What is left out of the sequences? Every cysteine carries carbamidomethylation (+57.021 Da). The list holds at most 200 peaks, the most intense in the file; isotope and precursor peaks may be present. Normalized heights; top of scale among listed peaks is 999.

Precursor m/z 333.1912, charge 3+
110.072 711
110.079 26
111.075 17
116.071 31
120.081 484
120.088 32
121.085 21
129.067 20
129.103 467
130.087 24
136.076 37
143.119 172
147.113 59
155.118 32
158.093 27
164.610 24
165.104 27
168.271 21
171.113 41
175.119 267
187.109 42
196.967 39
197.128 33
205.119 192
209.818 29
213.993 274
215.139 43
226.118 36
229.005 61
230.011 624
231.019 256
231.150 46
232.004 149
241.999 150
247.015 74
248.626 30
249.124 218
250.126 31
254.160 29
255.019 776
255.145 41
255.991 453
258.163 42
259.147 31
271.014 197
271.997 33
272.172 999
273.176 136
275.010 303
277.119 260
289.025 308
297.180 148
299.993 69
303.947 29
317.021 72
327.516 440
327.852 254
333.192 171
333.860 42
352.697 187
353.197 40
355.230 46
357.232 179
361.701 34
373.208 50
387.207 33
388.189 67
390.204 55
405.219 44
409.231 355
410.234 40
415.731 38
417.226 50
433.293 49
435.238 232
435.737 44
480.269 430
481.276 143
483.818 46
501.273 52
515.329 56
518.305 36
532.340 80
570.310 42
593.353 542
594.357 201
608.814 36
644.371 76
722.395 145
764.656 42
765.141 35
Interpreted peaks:
ion	m/z
y(1)	175.119
y(2)	272.172
y(3)	409.231
y(3)(2+)	205.119
y(4)	480.269
y(5)	593.353
y(5)(2+)	297.180
y(6)	722.395
y(6)(2+)	361.701
y(7)(2+)	435.238
y(1)-NH3	158.093
y(2)-H2O	254.160
y(2)-NH3	255.145
b(2)-H2O	258.163
b(2)-NH3	259.147
b(3)-H2O	387.207
b(3)-NH3	388.189
b(4)-NH3	501.273
precursor-NH3(3+)	327.516
precursor(3+)	333.192
int. FQ(+0.98)-CO	249.124
int. FQ(+0.98)	277.119
int. FQ(+0.98)L	390.204
immonium H	110.072
immonium F	120.081
immonium H M+1	111.075
immonium F M+1	121.085
int. FQ(+0.98)-CO M+1	250.126
y(2) M+1	273.176
precursor-NH3(3+) M+1	327.852
y(3) M+1	410.234
y(7)(2+) M+1	435.737
y(4) M+1	481.276
y(5) M+1	594.357
Proposed peptides:
- KFQ(+0.98)LAHPR - 99%
Formula: C46H72N14O11
Mass error: +1.3 ppm
Backbone bonds with an ion: 7 of 7
From protein: Proline-rich protein 11 (PRR11, Q96HE9)
Position in protein: 336-343
Residues the ladder does not order: none

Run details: Origin (species): Homo sapiens. Enzyme: trypsin. Fragmentation method: HCD.